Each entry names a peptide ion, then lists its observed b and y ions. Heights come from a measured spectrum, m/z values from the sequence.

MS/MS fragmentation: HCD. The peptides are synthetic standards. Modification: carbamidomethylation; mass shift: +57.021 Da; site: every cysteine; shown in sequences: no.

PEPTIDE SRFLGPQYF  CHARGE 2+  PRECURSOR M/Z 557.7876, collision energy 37
166.086: 40 [y1]
244.140: 11 [b2]
281.161: 2 [b5++]
329.150: 23 [y2]
329.687: 5 [b6++]
391.209: 10 [b3]
393.716: 2 [b7++]
475.248: 2 [b8++]
504.293: 24 [b4]
554.261: 2 [y4]
561.314: 95 [b5]
658.367: 7 [b6]
724.366: 3 [y6]
786.426: 100 [b7]
949.489: 8 [b8]

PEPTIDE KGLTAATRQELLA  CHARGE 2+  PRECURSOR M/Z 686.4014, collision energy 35
186.124: 22 [b2]
203.139: 22 [y2]
299.208: 29 [b3]
365.216: 4 [y6++]
400.243: 11 [b8++]
400.255: 11 [b4]
464.272: 9 [b9++]
471.293: 10 [b5]
528.793: 84 [b10++]
542.330: 7 [b6]
585.336: 75 [b11++]
641.878: 33 [b12++]
729.425: 9 [y6]
799.478: 5 [b8]
830.473: 27 [y7]
901.510: 64 [y8]
972.547: 77 [y9]
1056.580: 31 [b10]
1073.595: 100 [y10]
1169.664: 21 [b11]
1186.679: 33 [y11]
1243.700: 91 [y12]

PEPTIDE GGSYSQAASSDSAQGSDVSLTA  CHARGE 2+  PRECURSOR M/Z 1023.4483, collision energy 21
191.103: 69 [y2]
304.187: 21 [y3]
365.146: 8 [b4]
391.219: 37 [y4]
452.178: 7 [b5]
580.236: 31 [b6]
605.314: 6 [y6]
651.273: 50 [b7]
722.310: 100 [b8]
749.368: 25 [y8]
809.342: 47 [b9]
877.426: 29 [y9]
896.374: 14 [b10]
948.463: 25 [y10]
1011.401: 21 [b11]
1035.495: 9 [y11]
1098.433: 16 [b12]
1150.522: 12 [y12]
1169.471: 24 [b13]
1237.554: 30 [y13]
1297.529: 48 [b14]
1324.586: 51 [y14]
1354.551: 8 [b15]
1441.583: 12 [b16]
1466.661: 17 [y16]
1556.609: 16 [b17]
1655.678: 52 [b18]
1681.751: 7 [y18]
1742.710: 18 [b19]
1855.794: 9 [b20]

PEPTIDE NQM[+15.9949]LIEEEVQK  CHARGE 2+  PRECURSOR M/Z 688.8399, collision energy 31
147.113: 18 [y1]
243.109: 75 [b2]
275.171: 31 [y2]
374.240: 22 [y3]
390.144: 60 [b3]
503.228: 21 [b4]
503.282: 12 [y4]
567.789: 1 [y9++]
616.312: 7 [b5]
631.818: 3 [y10++]
632.325: 31 [y5]
745.355: 2 [b6]
761.368: 100 [y6]
874.452: 87 [y7]
987.536: 67 [y8]
1003.440: 3 [b8]
1102.509: 2 [b9]
1134.571: 37 [y9]

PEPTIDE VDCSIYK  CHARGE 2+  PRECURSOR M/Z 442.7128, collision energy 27
147.113: 9 [y1]
215.103: 23 [b2]
310.176: 25 [y2]
335.665: 4 [y5++]
375.133: 3 [b3]
393.179: 2 [y6++]
423.260: 5 [y3]
462.165: 1 [b4]
510.292: 12 [y4]
575.249: 1 [b5]
670.323: 56 [y5]
738.313: 1 [b6]
785.350: 100 [y6]

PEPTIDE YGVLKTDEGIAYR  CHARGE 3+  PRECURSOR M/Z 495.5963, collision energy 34
175.119: 27 [y1]
205.113: 2 [y3++]
221.092: 47 [b2]
261.655: 2 [y4++]
320.160: 16 [b3]
338.182: 24 [y2]
389.211: 1 [b7++]
409.219: 100 [y3]
433.245: 2 [b4]
453.732: 1 [b8++]
482.243: 1 [b9++]
522.303: 14 [y4]
526.772: 57 [y9++]
574.303: 10 [b11++]
579.325: 46 [y5]
583.314: 28 [y10++]
632.848: 7 [y11++]
661.359: 50 [y12++]
708.367: 30 [y6]
777.414: 2 [b7]
823.394: 28 [y7]
924.442: 88 [y8]
963.478: 9 [b9]
1052.537: 23 [y9]
1147.599: 1 [b11]
1165.621: 6 [y10]

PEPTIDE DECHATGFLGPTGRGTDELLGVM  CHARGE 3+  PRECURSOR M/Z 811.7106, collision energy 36
150.058: 67 [y1]
245.077: 8 [b2]
249.127: 21 [y2]
306.148: 6 [y3]
405.107: 5 [b3]
419.232: 3 [y4]
516.216: 3 [b9++]
542.166: 24 [b4]
544.727: 3 [b10++]
613.203: 26 [b5]
714.251: 18 [b6]
750.338: 6 [b14++]
771.273: 8 [b7]
829.373: 12 [b16++]
886.886: 28 [b17++]
918.341: 21 [b8]
951.408: 100 [b18++]
1007.950: 53 [b19++]
1031.425: 17 [b9]
1064.492: 11 [b20++]
1088.447: 7 [b10]
1093.003: 31 [b21++]

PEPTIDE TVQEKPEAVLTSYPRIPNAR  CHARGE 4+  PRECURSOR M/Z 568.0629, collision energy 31
175.119: 9 [y1]
201.123: 48 [b2]
329.182: 4 [b3]
412.248: 8 [y7++]
429.910: 1 [y11+++]
442.230: 4 [b8++]
457.252: 4 [y4]
458.225: 2 [b4]
491.764: 1 [b9++]
493.780: 8 [y8++]
537.296: 29 [y9++]
548.306: 1 [b10++]
561.977: 16 [y15+++]
570.336: 1 [y5]
586.320: 2 [b5]
587.820: 78 [y10++]
604.676: 22 [y16+++]
605.000: 20 [b16+++]
637.351: 1 [b17+++]
642.346: 6 [b12++]
644.362: 77 [y11++]
647.690: 5 [y17+++]
690.376: 52 [y18+++]
693.896: 18 [y12++]
723.399: 10 [y19+++]
729.415: 19 [y13++]
793.936: 8 [y14++]
842.462: 100 [y15++]
883.452: 11 [b8]
906.510: 12 [y16++]
906.996: 12 [b16++]
971.031: 2 [y17++]
982.520: 7 [b9]

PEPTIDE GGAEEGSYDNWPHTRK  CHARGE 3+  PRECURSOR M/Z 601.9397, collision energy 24
115.050: 2 [b2]
147.113: 4 [y1]
186.087: 12 [b3]
271.164: 1 [y4++]
303.214: 1 [y2]
315.130: 12 [b4]
319.690: 2 [y5++]
404.262: 1 [y3]
412.730: 1 [y6++]
444.173: 9 [b5]
469.751: 5 [y7++]
501.194: 1 [b6]
527.265: 9 [y8++]
588.226: 1 [b7]
608.797: 17 [y9++]
638.373: 8 [y5]
652.313: 16 [y10++]
680.823: 100 [y11++]
745.345: 85 [y12++]
809.866: 32 [y13++]
845.384: 5 [y14++]
938.495: 1 [y7]

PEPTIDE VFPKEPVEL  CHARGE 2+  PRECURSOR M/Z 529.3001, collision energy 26
132.102: 9 [y1]
247.144: 29 [b2]
261.145: 4 [y2]
344.197: 1 [b3]
349.697: 1 [b6++]
360.213: 1 [y3]
399.231: 1 [b7++]
406.232: 50 [y7++]
457.266: 11 [y4]
463.753: 1 [b8++]
472.292: 1 [b4]
479.766: 3 [y8++]
586.308: 3 [y5]
601.334: 2 [b5]
698.387: 3 [b6]
714.403: 2 [y6]
797.456: 7 [b7]
811.456: 100 [y7]
926.498: 6 [b8]
958.524: 2 [y8]